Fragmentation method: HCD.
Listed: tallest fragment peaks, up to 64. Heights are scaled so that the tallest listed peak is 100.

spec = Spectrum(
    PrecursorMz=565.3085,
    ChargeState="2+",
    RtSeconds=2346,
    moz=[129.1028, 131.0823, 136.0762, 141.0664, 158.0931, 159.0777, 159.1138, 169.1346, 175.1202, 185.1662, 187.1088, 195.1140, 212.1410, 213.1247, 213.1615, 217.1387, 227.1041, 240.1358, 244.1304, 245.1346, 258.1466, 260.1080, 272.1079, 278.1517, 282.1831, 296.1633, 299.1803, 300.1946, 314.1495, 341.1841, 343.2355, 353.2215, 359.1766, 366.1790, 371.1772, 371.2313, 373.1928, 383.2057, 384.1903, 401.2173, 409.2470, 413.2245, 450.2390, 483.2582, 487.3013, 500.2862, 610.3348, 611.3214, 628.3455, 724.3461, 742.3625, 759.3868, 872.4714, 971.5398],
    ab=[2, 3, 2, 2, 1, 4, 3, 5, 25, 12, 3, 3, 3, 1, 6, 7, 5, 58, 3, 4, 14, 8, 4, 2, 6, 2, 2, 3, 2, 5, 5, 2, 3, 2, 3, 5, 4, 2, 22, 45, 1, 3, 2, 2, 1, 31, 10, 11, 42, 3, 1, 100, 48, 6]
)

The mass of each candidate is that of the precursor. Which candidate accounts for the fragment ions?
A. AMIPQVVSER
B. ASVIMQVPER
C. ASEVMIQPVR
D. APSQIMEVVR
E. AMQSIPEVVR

Choose B, ASVIMQVPER.

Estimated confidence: confident
Peaks accounted for: y_6+ at 759.39 | b_3-H2O+ at 240.14 | y_7+ at 872.47 | y_3+ at 401.22 | y_5+ at 628.35 | y_4+ at 500.29 | y_1+ at 175.12 | y_3-NH3+ at 384.19 | b_3+ at 258.15 | int. VI-CO at 185.17 | y_5-NH3+ at 611.32 | y_5-H2O+ at 610.33 | int. MQ at 260.11 | int. IM-CO at 217.14 | y_8+ at 971.54 | int. SVI-H2O at 282.18 | int. VI at 213.16 | a_4+ at 343.24 | int. PE at 227.10 | b_4+ at 371.23 | int. IM at 245.13 | b_2+ at 159.08 | int. IMQ at 373.19 | int. SV at 187.11 | int. SVI at 300.19 | a_2+ at 131.08 | int. MQV at 359.18 | int. SV-CO at 159.11 | y_4-NH3+ at 483.26 | b_2-H2O+ at 141.07 | b_4-H2O+ at 353.22 | y_3-H2O+ at 383.21 | y_1-NH3+ at 158.09 | y_6-NH3+ at 742.36